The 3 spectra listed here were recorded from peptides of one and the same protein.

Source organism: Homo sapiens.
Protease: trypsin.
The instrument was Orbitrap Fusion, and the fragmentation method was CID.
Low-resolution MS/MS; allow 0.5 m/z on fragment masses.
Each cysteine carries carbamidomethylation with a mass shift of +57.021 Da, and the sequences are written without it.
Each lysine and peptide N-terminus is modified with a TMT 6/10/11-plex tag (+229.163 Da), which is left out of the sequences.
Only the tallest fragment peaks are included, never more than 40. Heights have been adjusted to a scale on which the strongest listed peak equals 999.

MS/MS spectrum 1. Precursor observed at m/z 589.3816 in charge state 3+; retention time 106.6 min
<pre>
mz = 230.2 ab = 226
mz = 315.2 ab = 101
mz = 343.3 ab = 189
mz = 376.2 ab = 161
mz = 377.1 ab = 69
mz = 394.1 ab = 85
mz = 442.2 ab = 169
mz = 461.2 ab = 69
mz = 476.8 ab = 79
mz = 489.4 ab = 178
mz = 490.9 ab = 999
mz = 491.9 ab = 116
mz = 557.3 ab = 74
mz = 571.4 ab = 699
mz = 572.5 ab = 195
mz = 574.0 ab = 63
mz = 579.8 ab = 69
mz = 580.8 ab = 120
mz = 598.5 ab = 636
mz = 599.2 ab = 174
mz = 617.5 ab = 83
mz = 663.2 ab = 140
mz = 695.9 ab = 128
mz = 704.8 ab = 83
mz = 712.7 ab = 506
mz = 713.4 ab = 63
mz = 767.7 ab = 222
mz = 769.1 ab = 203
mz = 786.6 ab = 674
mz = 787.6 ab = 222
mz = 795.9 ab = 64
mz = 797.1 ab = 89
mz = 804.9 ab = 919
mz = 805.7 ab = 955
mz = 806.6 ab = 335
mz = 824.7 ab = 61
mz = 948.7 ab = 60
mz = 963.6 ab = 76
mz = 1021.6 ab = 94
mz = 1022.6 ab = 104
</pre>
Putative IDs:
- LVEPVGRPSILK (99%)
Fragment assignments: b7^2+ (490.9), b3 (571.4), y5 (786.6), y9^2+ (598.5), y11^2+ (712.7), b5 (767.7), y5 isotope (787.6), b3 isotope (572.5), b1 (343.3), y2 (489.4), b2 (442.2), y1 (376.2), y10^2+ (663.2), b11^2+ (695.9), a1 or y6^3+ (315.2), y5^2+ (394.1), b7-17 (963.6), b9-18^2+ (574.0), b6 (824.7)

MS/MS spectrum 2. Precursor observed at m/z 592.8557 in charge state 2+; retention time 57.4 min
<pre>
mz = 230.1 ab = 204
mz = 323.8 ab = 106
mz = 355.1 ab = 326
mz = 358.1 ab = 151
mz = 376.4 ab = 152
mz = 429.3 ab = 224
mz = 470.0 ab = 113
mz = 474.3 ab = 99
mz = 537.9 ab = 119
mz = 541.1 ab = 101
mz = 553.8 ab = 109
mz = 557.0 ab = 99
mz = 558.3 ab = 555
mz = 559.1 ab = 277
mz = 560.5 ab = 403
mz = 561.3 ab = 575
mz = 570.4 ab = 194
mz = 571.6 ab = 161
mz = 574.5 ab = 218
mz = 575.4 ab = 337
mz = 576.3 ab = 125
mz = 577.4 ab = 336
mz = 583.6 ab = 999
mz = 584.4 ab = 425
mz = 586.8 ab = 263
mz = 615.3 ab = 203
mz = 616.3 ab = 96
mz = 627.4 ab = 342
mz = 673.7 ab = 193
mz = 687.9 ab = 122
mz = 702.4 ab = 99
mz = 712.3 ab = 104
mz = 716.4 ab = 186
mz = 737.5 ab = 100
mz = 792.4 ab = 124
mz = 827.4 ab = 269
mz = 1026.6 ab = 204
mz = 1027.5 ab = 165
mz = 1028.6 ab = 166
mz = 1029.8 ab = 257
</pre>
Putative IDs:
- GAAEGPPK (99%)
Fragment assignments: precursor-18^2+ (583.6), b4 (558.3), y4 (627.4), y6 (827.4), b3 (429.3), b5 (615.3), y3 (570.4), y1 (376.4), b2 (358.1), b6 (712.3), b5 isotope (616.3)

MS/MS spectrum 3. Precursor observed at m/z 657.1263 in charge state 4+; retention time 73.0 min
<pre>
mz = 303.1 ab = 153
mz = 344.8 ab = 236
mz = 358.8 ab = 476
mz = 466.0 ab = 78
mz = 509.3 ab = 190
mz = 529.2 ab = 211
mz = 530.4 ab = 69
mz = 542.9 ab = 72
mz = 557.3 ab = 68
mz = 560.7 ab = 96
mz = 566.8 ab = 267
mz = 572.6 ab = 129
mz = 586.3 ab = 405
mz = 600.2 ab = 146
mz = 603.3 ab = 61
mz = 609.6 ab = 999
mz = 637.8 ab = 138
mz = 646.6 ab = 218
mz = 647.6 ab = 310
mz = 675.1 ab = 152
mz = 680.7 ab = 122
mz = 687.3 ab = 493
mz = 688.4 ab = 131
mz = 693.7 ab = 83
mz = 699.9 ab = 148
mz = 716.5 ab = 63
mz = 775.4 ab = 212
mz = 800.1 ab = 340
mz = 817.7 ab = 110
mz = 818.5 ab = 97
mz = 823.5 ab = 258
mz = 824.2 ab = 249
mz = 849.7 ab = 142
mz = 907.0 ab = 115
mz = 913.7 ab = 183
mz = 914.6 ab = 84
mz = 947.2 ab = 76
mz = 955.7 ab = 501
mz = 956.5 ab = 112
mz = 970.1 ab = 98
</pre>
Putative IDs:
- KEPPKEETAQLTGPEAGR (99%)
Fragment assignments: b10^3+ (609.6), y16^2+ (955.7), y7 (687.3), b2^2+ (358.8), y6 (586.3), b9^3+ or y14-18^3+ (566.8), y5 (529.2), b10^2+ (913.7), y3 (303.1), b13^3+ (699.9), b9^2+ (849.7), y7 isotope (688.4), y14^3+ (572.6), y17^3+ or b12^3+ (680.7), y15^2+ (907.0), b11^2+ (970.1), y5 isotope (530.4), b2 (716.5)

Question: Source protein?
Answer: Protein PRRC2A (PRRC2A, P48634).